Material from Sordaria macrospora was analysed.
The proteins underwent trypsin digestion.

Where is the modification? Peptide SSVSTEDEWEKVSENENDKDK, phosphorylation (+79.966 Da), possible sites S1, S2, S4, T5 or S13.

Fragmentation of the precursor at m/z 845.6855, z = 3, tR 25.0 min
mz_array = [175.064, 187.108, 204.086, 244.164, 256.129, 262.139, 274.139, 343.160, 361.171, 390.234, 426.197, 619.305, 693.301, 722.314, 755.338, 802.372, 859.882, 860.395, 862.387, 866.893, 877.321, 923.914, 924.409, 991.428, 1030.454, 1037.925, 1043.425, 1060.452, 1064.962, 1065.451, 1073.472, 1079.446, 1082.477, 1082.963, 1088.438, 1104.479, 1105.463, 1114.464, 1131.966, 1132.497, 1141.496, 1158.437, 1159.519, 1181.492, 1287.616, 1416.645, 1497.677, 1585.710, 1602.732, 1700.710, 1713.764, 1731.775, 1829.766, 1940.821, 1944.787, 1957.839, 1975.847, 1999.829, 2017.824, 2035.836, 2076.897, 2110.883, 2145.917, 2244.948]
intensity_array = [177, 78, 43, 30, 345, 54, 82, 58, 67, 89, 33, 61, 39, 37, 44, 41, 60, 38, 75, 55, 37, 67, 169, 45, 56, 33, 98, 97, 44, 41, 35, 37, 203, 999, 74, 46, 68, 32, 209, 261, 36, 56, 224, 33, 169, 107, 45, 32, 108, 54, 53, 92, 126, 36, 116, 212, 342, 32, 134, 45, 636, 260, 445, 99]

SSVSTEDEWEKVS(ph)ENENDKDK, with S13 as the site. y9 at 1158.437, y14 at 1829.766 and y15 at 1944.787 can be matched with the modification on S13, but not with it on T5. The modification must be on S13, not on S4, to fit b4 at 361.171, y14 at 1829.766 and y15 at 1944.787. The modification must be on S13, not on S2, to fit b3 at 274.139, y14 at 1829.766 and y15 at 1944.787.

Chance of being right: 99%
Fragment assignments: 187.11 (y3-NH3 2+) | 256.13 (b3-H2O) | 262.14 (y2) | 274.14 (b3) | 343.16 (b4-H2O) | 361.17 (b4) | 390.23 (y3) | 619.31 (y5) | 693.30 (y11 2+) | 862.39 (y7) | 923.91 (y15-H3PO4 2+) | 991.43 (y8) | 1060.45 (y9-H3PO4) | 1082.48 (y18-H3PO4 2+) | 1158.44 (y9) | 1159.52 (y10-H3PO4) | 1287.62 (y11-H3PO4) | 1416.65 (y12-H3PO4) | 1602.73 (y13-H3PO4) | 1700.71 (y13) | 1731.78 (y14-H3PO4) | 1829.77 (y14) | 1944.79 (y15) | 1975.85 (y16-H3PO4) | 2076.90 (y17-H3PO4)